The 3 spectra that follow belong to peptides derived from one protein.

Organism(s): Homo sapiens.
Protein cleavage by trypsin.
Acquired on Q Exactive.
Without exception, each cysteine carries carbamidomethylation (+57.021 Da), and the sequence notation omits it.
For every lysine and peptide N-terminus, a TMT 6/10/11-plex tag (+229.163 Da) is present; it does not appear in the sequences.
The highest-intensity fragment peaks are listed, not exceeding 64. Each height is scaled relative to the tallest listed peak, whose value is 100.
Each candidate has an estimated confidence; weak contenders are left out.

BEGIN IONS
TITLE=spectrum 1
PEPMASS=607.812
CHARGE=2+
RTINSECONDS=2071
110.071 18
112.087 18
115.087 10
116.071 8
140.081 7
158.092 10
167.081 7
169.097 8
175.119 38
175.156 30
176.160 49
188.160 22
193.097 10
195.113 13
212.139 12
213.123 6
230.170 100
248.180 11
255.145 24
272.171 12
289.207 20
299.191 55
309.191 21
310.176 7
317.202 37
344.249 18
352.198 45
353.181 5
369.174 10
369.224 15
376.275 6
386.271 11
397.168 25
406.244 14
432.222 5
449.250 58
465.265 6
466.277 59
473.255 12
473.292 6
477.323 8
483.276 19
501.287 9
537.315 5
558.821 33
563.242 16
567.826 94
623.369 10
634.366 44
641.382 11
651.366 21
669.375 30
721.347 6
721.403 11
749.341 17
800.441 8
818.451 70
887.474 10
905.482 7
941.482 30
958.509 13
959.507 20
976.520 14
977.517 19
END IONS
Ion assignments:
  112.087 imm(R-17)
  158.092 y1-17
  175.119 y1
  230.170 tag ion
  255.145 y2-17
  272.171 y2
  352.198 y3-17
  353.181 internal PSPA
  369.174 a1
  369.224 y3
  397.168 b1
  449.250 y4-17
  466.277 y4
  483.276 b3-98
  537.315 y5
  558.821 precursor-98^2
  563.242 b3-18
  634.366 y6
  651.366 b5-98
  721.347 a5
  721.403 y7
  749.341 b5
  800.441 y8-18
  818.451 y8
ID: S[Phospho]PSPAPPPR - 99%

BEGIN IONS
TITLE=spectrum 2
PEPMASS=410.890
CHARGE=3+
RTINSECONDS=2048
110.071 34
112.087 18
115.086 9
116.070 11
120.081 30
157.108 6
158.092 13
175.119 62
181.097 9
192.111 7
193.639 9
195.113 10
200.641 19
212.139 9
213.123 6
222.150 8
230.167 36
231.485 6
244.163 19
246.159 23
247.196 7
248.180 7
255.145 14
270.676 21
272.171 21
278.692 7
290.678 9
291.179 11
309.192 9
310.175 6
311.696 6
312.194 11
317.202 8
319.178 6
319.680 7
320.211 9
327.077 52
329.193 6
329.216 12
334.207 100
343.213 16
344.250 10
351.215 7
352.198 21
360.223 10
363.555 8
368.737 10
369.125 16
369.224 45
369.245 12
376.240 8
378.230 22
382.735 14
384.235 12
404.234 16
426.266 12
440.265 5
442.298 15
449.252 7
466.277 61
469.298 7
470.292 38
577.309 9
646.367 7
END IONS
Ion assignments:
  112.087 imm(R-17)
  157.108 y1-18
  158.092 y1-17
  175.119 y1
  193.639 b1^2
  195.113 internal PP
  244.163 b2^2
  255.145 y2-17
  272.171 y2
  334.207 b4-98^2
  351.215 y3-18
  352.198 y3-17
  369.224 y3
  378.230 precursor-98^3
  382.735 b5-98^2
  449.252 y4-17
  466.277 y4
  470.292 b2-17
  646.367 y6-98
ID: RTPT[Phospho]PPPR - 99%

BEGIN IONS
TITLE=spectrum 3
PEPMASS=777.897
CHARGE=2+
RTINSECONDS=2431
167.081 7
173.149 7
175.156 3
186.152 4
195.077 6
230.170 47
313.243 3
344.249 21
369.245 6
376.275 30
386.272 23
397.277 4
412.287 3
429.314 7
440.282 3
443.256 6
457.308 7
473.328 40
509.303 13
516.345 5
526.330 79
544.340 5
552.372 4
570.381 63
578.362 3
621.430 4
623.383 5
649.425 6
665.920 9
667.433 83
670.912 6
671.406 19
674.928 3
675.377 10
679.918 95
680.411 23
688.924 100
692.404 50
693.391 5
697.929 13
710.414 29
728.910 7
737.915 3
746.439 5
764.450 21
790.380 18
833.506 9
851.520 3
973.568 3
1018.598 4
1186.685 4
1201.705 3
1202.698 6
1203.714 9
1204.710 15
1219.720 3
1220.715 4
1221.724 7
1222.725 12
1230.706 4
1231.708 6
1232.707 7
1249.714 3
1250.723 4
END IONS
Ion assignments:
  230.170 tag ion
  376.275 y1
  386.272 b1
  429.314 a2
  440.282 b2-17
  457.308 b2
  473.328 y2
  526.330 b3-98
  552.372 y3-18
  570.381 y3
  623.383 b4-98
  649.425 y4-18
  667.433 y4
  728.910 precursor-98^2
  790.380 b5-98
  833.506 y6-98
ID: RAS[Phospho]PS[Phospho]PPPK - 99%

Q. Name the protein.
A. Serine/arginine repetitive matrix protein 1 (SRRM1, Q8IYB3).

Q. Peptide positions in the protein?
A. SPSPAPPPR (560-568), RTPTPPPR (571-578), RASPSPPPK (624-632).

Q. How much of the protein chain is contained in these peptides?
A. covered=26; length=904 residues; coverage=3%